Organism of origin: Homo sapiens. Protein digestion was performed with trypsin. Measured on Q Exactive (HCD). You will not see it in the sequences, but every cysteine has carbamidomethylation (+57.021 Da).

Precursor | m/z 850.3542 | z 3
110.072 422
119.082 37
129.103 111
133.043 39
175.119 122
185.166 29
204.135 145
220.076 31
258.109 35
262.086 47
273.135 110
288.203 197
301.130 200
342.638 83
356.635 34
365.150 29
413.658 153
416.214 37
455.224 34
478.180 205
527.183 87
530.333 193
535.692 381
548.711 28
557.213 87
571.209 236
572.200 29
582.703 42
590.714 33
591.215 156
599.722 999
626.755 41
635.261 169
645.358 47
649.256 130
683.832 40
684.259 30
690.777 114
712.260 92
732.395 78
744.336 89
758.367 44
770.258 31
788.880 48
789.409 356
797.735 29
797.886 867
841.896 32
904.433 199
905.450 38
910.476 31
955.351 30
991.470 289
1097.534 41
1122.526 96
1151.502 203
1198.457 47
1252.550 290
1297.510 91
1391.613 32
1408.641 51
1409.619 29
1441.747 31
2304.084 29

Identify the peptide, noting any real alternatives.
{"HYCNHNEDAGVTCSDGSDLELR": "confident"}

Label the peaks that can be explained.
mz,ion
110.072,immonium H
133.043,immonium C(cam)
175.119,y1
262.086,int(TC)
273.135,a2
288.203,y2
301.130,b2
356.635,b5^2
413.658,b6^2
478.180,b7^2
527.183,b8-17^2
530.333,y4
535.692,b8^2
571.209,b9^2
590.714,b10-18^2
591.215,b10-17^2
599.722,b10^2
645.358,y5
649.256,b11^2
690.777,b12-18^2
712.260,b5
732.395,y6
789.409,y7
904.433,y8
955.351,b7
991.470,y9
1151.502,y10
1252.550,y11
1297.510,b11
1391.613,y13-17
1408.641,y13

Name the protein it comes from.
Scavenger receptor cysteine-rich type 1 protein M130 (CD163, Q86VB7), residues 353 to 374.

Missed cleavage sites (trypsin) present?
Missed cleavages: none.